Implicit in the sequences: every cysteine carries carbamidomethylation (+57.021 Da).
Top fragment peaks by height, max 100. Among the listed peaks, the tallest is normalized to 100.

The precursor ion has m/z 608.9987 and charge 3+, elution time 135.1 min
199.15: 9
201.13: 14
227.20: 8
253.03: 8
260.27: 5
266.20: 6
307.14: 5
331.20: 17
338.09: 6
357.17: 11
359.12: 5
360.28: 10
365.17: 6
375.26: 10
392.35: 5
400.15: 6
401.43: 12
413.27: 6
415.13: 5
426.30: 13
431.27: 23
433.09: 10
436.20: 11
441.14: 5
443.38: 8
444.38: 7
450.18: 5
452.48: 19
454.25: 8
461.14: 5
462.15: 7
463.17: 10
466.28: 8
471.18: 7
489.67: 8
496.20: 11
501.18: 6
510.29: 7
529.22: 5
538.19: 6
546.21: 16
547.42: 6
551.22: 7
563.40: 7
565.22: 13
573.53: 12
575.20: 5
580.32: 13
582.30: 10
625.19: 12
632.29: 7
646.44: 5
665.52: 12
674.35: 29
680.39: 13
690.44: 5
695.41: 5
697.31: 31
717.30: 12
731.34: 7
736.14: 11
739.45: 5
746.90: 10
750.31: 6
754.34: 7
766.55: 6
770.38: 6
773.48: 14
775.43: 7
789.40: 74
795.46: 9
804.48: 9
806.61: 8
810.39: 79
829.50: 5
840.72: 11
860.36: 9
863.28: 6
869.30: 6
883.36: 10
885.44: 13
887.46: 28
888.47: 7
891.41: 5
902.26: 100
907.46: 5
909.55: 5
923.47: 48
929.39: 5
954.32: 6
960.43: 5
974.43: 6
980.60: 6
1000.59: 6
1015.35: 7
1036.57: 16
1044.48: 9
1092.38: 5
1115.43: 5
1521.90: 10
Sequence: DLKPENILLDQDGNIK
Reliability: 99%
Alternatives: none in contention
Modifications: none
Monoisotopic mass: 1823.9629 Da
Error: +6.2 ppm
Cleavages seen: 10 of 15
From protein: Protein kinase A catalytic subunit (CGC20_39235, A0A3Q8IB30)
Location: 138-153
Measured neutral mass: 1823.974 Da
Order taken from the database: D1-K3, E5-N6, G13-N14, I15-K16
Explained peaks:
  201.13 a2
  260.27 y2
  357.17 b3
  413.27 y4-H2O
  431.27 y4
  436.20 b4-H2O
  454.25 b4
  462.15 b8++
  529.22 y5-NH3
  546.21 y5
  565.22 b5-H2O or y10++
  674.35 y6
  697.31 b6
  717.30 b13-H2O++
  789.40 y7
  810.39 b7
  885.44 y8-NH3
  902.26 y8
  923.47 b8
  1036.57 b9

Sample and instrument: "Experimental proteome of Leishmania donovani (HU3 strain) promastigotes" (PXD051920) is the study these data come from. The sample was taken from Leishmania donovani. Recorded for this sample: strain: HU3; material: promastigote cells; time: mid-logarithmic growth phase; medium: RPMI with 10% fetal bovine serum and hemin. Proteolysis was carried out with trypsin. Note that the instrument was LTQ Orbitrap Velos. Fragment tolerance: 0.5 m/z.